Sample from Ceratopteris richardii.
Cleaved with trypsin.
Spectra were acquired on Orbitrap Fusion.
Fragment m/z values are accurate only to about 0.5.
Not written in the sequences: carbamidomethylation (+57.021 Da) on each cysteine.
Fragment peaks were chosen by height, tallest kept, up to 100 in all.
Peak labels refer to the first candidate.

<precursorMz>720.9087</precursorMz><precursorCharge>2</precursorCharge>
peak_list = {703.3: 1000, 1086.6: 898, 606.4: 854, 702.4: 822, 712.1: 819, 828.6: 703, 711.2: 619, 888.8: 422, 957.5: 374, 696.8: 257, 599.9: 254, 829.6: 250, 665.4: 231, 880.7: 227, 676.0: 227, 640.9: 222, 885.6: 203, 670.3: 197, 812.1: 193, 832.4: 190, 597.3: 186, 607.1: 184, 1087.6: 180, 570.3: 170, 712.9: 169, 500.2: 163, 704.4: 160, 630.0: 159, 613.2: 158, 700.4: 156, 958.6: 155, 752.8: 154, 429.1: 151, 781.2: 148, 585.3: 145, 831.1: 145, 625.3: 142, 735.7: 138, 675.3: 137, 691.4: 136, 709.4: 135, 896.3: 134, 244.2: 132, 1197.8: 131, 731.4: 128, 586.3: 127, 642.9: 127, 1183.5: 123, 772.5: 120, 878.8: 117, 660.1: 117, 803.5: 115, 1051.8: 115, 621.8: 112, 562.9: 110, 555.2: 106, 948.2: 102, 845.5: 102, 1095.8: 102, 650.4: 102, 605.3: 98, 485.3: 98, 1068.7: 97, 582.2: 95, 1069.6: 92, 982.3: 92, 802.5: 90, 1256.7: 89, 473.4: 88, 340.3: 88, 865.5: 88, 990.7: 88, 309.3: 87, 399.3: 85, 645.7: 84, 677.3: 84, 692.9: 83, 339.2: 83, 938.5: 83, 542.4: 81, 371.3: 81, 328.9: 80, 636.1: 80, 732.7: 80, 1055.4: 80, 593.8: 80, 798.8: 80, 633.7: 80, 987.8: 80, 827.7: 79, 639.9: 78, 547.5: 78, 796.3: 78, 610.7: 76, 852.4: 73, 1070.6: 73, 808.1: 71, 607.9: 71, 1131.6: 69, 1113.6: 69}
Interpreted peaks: {"y(9)": 1086.6, "prec-18(2+)": 712.1, "y(7)": 828.6, "y(8)": 957.5, "y(7) 13C": 829.6, "y(9) 13C": 1087.6, "b(6)": 613.2, "y(8) 13C": 958.6, "y(2)": 244.2, "b(11)": 1197.8, "y(6)": 731.4, "y(4)": 485.3, "y(11)": 1256.7, "b(9)-18": 938.5}
Peptide candidates:
1. LAGIEEPFVLQPK: 60%
2. LAGLEEPFVLQPK: 35%
The I/L forms fit the peaks equally well.
Precursor neutral mass: 1439.803 Da